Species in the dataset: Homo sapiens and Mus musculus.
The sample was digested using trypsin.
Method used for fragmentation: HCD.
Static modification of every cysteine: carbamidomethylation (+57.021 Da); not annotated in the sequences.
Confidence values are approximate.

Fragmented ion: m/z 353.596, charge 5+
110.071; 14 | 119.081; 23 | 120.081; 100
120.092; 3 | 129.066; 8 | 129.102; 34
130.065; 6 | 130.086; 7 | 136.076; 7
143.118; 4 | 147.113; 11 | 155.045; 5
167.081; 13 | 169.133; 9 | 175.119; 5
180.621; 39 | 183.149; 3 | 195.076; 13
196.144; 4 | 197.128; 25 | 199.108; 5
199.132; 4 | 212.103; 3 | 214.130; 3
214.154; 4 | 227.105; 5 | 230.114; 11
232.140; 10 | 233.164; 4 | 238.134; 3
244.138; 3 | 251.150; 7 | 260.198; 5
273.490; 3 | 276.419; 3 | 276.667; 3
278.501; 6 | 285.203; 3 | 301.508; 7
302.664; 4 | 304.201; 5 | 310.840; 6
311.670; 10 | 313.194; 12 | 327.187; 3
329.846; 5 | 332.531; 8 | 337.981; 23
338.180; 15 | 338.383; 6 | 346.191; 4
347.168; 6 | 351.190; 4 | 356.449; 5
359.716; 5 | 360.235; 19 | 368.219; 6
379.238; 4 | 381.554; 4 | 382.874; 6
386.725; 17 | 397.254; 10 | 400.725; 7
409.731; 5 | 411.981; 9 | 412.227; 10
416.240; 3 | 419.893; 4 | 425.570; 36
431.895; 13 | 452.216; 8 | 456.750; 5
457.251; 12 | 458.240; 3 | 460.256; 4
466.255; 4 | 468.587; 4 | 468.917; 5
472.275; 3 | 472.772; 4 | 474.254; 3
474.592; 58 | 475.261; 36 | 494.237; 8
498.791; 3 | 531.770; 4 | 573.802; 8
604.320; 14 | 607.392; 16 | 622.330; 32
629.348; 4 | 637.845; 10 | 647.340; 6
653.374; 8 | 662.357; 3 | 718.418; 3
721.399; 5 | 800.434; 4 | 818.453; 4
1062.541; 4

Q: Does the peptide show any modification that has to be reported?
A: Modifications to report: none.

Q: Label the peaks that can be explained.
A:
  120.081 imm F
  129.102 y1-H2O
  130.086 y1-NH3
  147.113 y1
  169.133 int. PV-CO
  180.621 y3^2+
  197.128 int. PV
  212.103 b2-H2O
  214.130 int. GR
  230.114 b2
  238.134 y4^2+
  273.490 y7^3+
  285.203 y2-H2O
  302.664 y5-H2O^2+
  311.670 y5^2+
  360.235 y3
  368.219 y9^3+
  381.554 b10^3+
  400.725 y7-H2O^2+
  409.731 y7^2+
  425.570 y11^3+
  457.251 y4-H2O
  458.240 y4-NH3
  468.917 b12^3+
  474.592 y12^3+
  475.261 y4
  604.320 y5-H2O
  622.330 y5
  637.845 y11^2+
  721.399 y6
  800.434 y7-H2O
  818.453 y7

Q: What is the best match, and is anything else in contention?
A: TQIFGDRKPVFDGRK
Est. probability: 0.99

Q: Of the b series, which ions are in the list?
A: b2, b10 and b12.

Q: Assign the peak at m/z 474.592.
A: The peak at m/z 474.592 is y12^3+: the last 12 residues (FGDRKPVFDGRK), charge 3+.